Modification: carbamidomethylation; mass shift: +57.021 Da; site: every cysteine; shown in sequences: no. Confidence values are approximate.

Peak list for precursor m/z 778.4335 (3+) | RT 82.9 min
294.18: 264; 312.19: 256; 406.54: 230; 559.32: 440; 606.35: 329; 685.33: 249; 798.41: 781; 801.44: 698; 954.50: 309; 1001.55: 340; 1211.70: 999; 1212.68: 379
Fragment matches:
294.18 int(PLT-H2O)
312.19 int(PLT)
559.32 y5
606.35 y11^2
685.33 b6
798.41 b7
801.44 y7
954.50 b9
1001.55 y9
1211.70 y11
Suggested sequence: FHDTALLVGPAPLTVLEGVLDR, 90%
Modifications: none; Mass error: -0.2 ppm; Bond coverage: 7 of 21; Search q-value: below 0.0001; Observed mass: 2332.279 Da; Order not shown by the fragments: F1-L6, V8-G9, P10-A11, P12-L13, T14-V15, L16-E17, G18-R22

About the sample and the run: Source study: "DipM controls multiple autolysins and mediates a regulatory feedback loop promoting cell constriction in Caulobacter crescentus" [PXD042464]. organism=Caulobacter vibrioides. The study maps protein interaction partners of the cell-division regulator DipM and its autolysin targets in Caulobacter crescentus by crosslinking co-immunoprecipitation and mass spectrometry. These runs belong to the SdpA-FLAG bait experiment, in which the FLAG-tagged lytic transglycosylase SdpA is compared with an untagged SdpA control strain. The sample: strain: NA1000 derivative; material: cells; extract: anti-FLAG co-immunoprecipitation after formaldehyde crosslinking. Peptides were generated by digestion with trypsin. Instrument: Q Exactive Plus; fragmentation: HCD.